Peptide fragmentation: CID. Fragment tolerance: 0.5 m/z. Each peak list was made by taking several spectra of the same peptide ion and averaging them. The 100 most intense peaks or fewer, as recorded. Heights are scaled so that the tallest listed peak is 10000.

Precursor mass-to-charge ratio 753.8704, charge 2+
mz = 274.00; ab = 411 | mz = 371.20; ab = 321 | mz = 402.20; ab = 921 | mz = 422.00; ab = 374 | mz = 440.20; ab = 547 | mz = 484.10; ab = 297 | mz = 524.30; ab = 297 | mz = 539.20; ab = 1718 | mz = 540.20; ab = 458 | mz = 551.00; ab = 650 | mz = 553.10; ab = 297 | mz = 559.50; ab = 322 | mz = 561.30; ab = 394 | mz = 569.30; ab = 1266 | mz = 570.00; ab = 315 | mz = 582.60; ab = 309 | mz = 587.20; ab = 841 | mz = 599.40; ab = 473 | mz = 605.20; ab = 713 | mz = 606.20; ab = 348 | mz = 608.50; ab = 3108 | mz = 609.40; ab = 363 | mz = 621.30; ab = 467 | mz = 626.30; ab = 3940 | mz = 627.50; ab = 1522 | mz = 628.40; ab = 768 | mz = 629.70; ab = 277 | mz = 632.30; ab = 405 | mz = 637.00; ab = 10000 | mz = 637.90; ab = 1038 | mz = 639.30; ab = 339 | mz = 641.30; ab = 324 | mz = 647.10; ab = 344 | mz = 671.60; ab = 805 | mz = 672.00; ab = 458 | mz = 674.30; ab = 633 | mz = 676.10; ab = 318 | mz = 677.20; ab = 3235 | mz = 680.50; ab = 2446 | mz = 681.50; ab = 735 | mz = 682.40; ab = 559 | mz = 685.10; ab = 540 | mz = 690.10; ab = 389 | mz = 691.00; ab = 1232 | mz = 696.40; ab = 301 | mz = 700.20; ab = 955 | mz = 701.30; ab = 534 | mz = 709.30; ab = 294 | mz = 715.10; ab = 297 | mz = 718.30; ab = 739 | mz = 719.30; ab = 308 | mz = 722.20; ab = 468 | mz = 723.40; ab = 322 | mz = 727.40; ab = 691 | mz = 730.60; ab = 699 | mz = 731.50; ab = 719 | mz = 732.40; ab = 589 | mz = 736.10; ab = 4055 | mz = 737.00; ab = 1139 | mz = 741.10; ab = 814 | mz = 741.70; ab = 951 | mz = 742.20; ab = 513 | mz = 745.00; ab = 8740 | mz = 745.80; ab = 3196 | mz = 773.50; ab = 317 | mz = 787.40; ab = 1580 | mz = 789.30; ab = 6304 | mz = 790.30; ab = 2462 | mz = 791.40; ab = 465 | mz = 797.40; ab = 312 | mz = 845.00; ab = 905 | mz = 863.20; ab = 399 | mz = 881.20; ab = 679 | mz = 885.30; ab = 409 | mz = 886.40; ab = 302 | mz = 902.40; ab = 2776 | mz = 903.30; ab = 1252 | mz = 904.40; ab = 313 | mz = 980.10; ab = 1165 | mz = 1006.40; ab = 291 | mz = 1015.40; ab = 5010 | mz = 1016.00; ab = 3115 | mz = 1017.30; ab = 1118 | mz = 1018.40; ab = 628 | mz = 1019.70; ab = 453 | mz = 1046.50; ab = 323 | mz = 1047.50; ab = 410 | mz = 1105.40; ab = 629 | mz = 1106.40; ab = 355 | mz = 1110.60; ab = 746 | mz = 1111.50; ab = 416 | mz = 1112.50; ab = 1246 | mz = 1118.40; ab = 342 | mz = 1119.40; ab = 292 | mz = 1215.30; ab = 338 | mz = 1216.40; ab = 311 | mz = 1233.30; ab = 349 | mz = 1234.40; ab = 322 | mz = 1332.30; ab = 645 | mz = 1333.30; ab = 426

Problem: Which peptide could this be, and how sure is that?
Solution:
  FSGPTDIYSHQVR (secure, 99%)

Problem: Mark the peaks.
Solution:
| m/z | ion |
|---|---|
| 402.20 | y3 |
| 539.20 | y4 |
| 540.20 | y4 13C |
| 587.20 | b6-H2O |
| 605.20 | b6 |
| 606.20 | b6 13C |
| 608.50 | y10^2 |
| 626.30 | y5 |
| 637.00 | y11^2 |
| 680.50 | y12^2 |
| 700.20 | b7-H2O |
| 701.30 | b7-H2O 13C |
| 718.30 | b7 |
| 719.30 | b7 13C |
| 745.00 | precursor-H2O^2 |
| 789.30 | y6 |
| 790.30 | y6 13C |
| 902.40 | y7 |
| 903.30 | y7 13C |
| 1017.30 | y8 |
| 1018.40 | y8 13C |
| 1105.40 | b10 |
| 1106.40 | b10 13C |
| 1118.40 | y9 |
| 1119.40 | y9 13C |